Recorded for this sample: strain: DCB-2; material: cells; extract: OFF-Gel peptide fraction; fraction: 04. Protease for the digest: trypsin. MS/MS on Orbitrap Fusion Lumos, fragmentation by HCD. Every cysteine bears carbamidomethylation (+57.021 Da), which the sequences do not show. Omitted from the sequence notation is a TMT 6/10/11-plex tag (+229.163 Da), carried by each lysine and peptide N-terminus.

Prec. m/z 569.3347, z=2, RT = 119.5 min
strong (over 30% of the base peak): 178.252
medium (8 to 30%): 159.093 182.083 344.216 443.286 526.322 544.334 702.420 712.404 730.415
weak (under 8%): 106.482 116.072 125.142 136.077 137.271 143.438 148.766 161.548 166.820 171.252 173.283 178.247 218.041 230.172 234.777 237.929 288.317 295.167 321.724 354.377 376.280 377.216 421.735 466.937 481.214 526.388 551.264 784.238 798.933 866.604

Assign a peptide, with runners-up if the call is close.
{"NVTWILY": "near certain, 99%"}

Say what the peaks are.
y1 182.083
y2 295.167
b1 344.216
b2 443.286
b3 544.334
b4 730.415
b3-H2O 526.322
b4-H2O 712.404
a4 702.420
imm Y 136.077
imm W 159.093
intact tag 230.172

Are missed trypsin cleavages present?
Missed sites: 0.

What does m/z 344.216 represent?
Ion b1 is the peak at m/z 344.216: the first residue (N), charge 1+.

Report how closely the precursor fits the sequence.
The m/z should be 569.3289 in theory, so the error is +10.2 ppm.